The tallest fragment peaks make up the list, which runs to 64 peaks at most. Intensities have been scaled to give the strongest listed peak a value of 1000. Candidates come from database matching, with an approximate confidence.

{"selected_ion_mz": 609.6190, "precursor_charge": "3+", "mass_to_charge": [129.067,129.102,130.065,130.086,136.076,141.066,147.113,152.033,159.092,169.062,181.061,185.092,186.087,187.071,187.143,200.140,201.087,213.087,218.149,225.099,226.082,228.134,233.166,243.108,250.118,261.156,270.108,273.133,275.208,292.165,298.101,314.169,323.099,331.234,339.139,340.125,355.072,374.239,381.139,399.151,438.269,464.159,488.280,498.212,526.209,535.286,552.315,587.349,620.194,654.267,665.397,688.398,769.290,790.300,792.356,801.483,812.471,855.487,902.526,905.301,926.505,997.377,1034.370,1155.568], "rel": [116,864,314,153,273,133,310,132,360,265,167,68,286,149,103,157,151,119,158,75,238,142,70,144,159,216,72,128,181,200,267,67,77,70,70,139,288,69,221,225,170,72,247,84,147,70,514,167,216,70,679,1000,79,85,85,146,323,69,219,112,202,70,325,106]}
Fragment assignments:
147.11  y1
275.21  y2
438.27  y3
552.32  y4
665.40  y5
812.47  y6
926.51  y7
1155.57  y9
243.11  b2
129.10  y1-H2O
130.09  y1-NH3
535.29  y4-NH3
225.10  b2-H2O
226.08  b2-NH3
339.14  b3-H2O
340.13  b3-NH3
526.21  b4-NH3
654.27  b5-H2O
769.29  b6-H2O
997.38  b8-H2O
136.08  imm Y
159.09  imm W
First choice: QNNWEDNNFINYKK (prob. 99%)
Theoretical neutral mass: 1825.8384 Da | Measured neutral mass: 1825.835 Da

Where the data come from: Species of origin: Verticillium dahliae JR2. Conditions of this sample: strain: JR2; material: mycelium; medium: potato dextrose medium; time: 72 h growth; extract: GFP-Trap affinity pull-down. The peptides result from digestion with trypsin. MS used: Q Exactive HF. Fragment m/z values are singly charged equivalents where a charge could be assigned, and as recorded otherwise.